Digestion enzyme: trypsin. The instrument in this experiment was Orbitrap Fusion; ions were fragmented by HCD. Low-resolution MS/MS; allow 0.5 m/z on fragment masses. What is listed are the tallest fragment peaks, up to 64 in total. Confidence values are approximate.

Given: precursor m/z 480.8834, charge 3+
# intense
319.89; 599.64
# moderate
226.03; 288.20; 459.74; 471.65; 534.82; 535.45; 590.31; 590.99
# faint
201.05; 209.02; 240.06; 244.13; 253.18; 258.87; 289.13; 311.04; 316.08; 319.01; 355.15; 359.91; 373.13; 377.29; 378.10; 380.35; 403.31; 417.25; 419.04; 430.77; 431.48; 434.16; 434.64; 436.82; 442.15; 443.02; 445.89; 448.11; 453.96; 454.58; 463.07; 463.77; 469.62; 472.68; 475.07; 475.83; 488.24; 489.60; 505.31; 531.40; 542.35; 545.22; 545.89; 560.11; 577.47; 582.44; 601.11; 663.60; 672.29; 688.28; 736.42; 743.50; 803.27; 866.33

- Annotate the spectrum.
  - y5 2+, 319.89
- y9 2+, 534.82
- y10 2+ +E, 599.64
- b3 +DKE, 373.13
- b6 +GEE, 688.28
- b7 +D, 803.27
- b2-H2O, 226.03
- b10 2+ or y10-H2O 2+, 590.31

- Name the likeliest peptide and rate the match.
  1) DKEGEEDYRGSR, 99%

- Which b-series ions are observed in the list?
  b3, b6 and b7.

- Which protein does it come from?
  (thale cress) hypothetical protein (AXX17_At1g50880, A0A178WKB3), residues 141 to 152; number of other genes with the same peptide: 1.

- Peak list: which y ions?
  y5, y9 and y10.

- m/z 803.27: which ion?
  m/z 803.27 = b7; the first 7 residues (DKEGEED), charge 1+.